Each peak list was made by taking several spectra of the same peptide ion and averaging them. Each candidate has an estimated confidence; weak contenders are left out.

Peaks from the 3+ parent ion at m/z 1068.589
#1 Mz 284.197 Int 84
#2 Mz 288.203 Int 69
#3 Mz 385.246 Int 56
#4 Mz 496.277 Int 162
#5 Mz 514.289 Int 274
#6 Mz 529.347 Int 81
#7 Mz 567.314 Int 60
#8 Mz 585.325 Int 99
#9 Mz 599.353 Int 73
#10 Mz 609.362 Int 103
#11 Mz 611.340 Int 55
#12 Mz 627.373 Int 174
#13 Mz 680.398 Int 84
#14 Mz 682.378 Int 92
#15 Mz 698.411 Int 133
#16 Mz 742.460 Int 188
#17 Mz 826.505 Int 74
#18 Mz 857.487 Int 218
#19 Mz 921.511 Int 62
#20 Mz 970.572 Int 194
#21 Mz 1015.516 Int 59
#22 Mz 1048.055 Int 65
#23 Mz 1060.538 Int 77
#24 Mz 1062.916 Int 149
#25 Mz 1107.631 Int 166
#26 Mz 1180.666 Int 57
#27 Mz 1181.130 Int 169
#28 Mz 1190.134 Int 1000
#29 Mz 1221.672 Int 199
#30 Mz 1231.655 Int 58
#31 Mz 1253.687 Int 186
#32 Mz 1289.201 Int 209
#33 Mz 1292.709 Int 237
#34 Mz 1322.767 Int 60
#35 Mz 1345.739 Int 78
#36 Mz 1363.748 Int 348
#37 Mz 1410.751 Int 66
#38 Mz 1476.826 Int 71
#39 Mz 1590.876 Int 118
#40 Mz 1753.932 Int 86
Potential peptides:
- VLATEIAKPSVAAAQYNIAANHIDNVQIIR (0.99)
Formula: C142H235N41O43; Calculated monoisotopic mass: 3202.7462 Da
Matched peaks: 284.197 b3 | 288.203 y2 | 385.246 b4 | 496.277 b5-H2O | 514.289 b5 | 529.347 y4 | 609.362 b6-H2O | 611.340 y10^2 | 627.373 b6 | 680.398 b7-H2O | 682.378 y12^2 | 698.411 b7 | 742.460 y6 | 826.505 b8 | 857.487 y7 | 970.572 y8 | 1048.055 y19^2 | 1062.916 precursor-NH3^3 | 1107.631 y9 | 1181.130 y22-NH3^2 | 1221.672 y10 | 1231.655 b24^2 | 1253.687 y23^2 | 1289.201 y24^2 | 1292.709 y11 | 1322.767 b14 | 1345.739 y25^2 | 1363.748 y12 | 1476.826 y13 | 1590.876 y14 | 1753.932 y15

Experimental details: Organism(s): Escherichia coli. These are HCD spectra.